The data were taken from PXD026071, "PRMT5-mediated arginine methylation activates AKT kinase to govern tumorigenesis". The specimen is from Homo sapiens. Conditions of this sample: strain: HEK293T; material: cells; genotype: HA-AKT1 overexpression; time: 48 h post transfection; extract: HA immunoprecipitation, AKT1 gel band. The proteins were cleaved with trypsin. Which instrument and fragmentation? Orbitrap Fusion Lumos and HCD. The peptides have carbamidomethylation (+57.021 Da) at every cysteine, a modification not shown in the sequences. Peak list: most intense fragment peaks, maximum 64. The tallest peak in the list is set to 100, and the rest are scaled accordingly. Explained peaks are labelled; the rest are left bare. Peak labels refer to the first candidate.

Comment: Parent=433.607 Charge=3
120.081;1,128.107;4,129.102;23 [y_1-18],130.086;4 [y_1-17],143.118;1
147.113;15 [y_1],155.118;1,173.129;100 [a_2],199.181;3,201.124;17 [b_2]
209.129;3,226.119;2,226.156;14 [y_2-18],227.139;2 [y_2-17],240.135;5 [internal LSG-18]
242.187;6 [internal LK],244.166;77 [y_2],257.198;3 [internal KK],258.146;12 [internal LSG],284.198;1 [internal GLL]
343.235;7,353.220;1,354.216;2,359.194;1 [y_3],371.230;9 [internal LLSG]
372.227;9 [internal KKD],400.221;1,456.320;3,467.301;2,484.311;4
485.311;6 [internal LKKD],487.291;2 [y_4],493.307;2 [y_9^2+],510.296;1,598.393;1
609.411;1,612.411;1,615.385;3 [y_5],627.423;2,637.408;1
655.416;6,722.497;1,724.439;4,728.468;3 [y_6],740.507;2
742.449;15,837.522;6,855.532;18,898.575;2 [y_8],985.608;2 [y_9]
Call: SLLSGLLKKDPK
Confidence in the match: 99%
Modifications: none
Chemical formula: C59H107N15O17
Calculated monoisotopic mass: 1297.7969 Da
Matched intensity: 77%
Measured neutral mass: 1297.799 Da
Order not fixed by the main ion series: S1-L2, G5-L6